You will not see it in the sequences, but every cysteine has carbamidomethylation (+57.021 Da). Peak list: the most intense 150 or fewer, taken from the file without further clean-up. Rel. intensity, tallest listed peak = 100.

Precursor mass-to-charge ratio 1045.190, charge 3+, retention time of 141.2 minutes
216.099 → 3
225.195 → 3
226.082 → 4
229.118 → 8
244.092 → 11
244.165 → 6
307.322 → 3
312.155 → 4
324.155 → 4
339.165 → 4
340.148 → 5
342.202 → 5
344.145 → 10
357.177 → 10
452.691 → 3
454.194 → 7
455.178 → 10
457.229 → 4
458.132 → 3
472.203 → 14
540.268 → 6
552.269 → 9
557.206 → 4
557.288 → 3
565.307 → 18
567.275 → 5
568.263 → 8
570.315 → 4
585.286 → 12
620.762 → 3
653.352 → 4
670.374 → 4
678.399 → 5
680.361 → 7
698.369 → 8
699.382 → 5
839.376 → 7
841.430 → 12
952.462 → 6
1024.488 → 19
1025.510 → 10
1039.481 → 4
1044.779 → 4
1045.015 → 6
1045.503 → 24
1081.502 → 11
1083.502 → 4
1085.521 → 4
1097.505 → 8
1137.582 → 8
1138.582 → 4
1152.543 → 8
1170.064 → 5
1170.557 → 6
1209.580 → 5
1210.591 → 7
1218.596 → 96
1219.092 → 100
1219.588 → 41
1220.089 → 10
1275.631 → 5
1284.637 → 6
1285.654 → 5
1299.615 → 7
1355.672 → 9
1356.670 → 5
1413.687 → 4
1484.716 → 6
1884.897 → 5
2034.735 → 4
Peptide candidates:
  QDLDLLPPEIDSAELEAFLGCELPSHPK, 99%
Chemical formula: C139H217N33O47S | Monoisotopic mass: 3132.5325 Da | Intensity explained: 72% | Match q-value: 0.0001 | Neutral mass: 3132.548 Da
Explained peaks: 216.10 -> a2; 226.08 -> b2-H2O; 229.12 -> int DL; 244.09 -> b2; 244.17 -> y2; 324.16 -> int PPE; 339.17 -> b3-H2O; 340.15 -> b3-NH3; 342.20 -> int LDL; 344.15 -> int DLD; 357.18 -> b3; 454.19 -> b4-H2O; 455.18 -> b4-NH3; 457.23 -> int DLDL; 472.20 -> b4; 552.27 -> int PPEID; 565.31 -> y5; 567.28 -> b5-H2O; 568.26 -> b5-NH3; 585.29 -> b5; 670.37 -> a6; 678.40 -> y6; 680.36 -> b6-H2O; 698.37 -> b6; 1024.49 -> y9; 1170.06 -> y21 2+; 1170.56 -> y21 2+ M+1; 1209.58 -> y22-H2O 2+; 1218.60 -> y22 2+; 1219.09 -> y22 2+ M+1; 1219.59 -> y22 2+ M+2; 1220.09 -> y22 2+ M+3; 1284.64 -> y11; 1355.67 -> y12; 1356.67 -> y12 M+1; 1484.72 -> y13; 1884.90 -> y17

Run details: Biological source: Arabidopsis thaliana. Flowers ground in liquid nitrogen, lysed, anti-GFP or anti-FLAG magnetic microbead IP (μMACS), elution, trypsin digestion; nanoLC-MS/MS on EASY-nanoLC-1000 with Q Exactive Plus; Mascot/Proline, spectral counting. The protein sample was treated with trypsin for digestion.